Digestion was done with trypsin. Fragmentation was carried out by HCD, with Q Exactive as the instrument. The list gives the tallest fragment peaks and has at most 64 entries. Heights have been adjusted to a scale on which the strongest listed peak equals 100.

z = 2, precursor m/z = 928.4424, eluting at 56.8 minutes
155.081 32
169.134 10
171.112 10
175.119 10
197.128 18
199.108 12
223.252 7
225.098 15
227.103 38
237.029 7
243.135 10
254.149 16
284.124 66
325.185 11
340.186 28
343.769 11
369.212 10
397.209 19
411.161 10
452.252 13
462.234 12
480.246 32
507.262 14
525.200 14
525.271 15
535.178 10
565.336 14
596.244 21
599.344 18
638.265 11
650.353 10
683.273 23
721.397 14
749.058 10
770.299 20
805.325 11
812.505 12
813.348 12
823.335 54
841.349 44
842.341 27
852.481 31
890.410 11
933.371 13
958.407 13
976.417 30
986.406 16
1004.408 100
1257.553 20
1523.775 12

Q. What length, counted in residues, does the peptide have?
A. It contains 19 residues.

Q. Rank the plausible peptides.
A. HSADNASSAYPVGPELGAL - near certain

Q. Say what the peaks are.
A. y6 = 599.34, y9 = 852.48, b2 = 225.10, b4 = 411.16, b5 = 525.20, b6 = 596.24, b7 = 683.27, b8 = 770.30, b9 = 841.35, b10 = 1004.41, b13 = 1257.55, b9-H2O = 823.34, b10-H2O = 986.41, a9 = 813.35, a10 = 976.42, PVG internal = 254.15, GPE internal = 284.12, PEL internal = 340.19, GPEL internal = 397.21, PVGPE internal = 480.25

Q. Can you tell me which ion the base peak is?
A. m/z 1004.408 is due to b10, that is, the first 10 residues (HSADNASSAY), charge 1+.

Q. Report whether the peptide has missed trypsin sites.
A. None were missed.